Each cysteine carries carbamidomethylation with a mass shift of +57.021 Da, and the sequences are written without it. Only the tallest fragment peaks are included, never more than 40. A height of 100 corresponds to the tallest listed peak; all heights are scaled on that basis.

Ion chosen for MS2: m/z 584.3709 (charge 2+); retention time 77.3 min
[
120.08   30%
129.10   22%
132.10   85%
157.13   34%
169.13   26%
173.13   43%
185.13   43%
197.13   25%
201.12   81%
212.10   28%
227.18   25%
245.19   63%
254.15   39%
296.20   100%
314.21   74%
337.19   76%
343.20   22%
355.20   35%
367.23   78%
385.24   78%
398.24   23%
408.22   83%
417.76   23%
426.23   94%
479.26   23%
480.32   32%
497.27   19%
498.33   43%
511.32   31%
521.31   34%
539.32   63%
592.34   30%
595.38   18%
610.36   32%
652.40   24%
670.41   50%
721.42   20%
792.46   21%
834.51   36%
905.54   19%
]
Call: ISILAPVGTAIL, 95%; alternatively ISIALPVGTAIL, 5%
PTMs: none; Chemical formula: C55H98N12O15; Theoretical neutral mass: 1166.7275 Da; Share of listed intensity explained: 59%; Bonds covered: 6 of 11; Cleavage: one end was not made by the enzyme
Annotation for the leading candidate: y1 at 132.10; y2 at 245.19; y7 at 670.41; b2 at 201.12; b3 at 314.21; b5 at 498.33; b6 at 595.38; y2-H2O at 227.18; y7-H2O at 652.40; b3-H2O at 296.20; b5-H2O at 480.32; b9-H2O at 834.51; b10-H2O at 905.54; a2 at 173.13; int. PVG at 254.15; int. GTAI at 343.20; int. PVGT at 355.20; int. SILA at 385.24; int. PVGTA at 426.23; int. PVGTAI at 539.32

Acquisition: Protein digestion was performed with trypsin. Spectra were acquired by HCD fragmentation; the instrument was Orbitrap Exploris 480.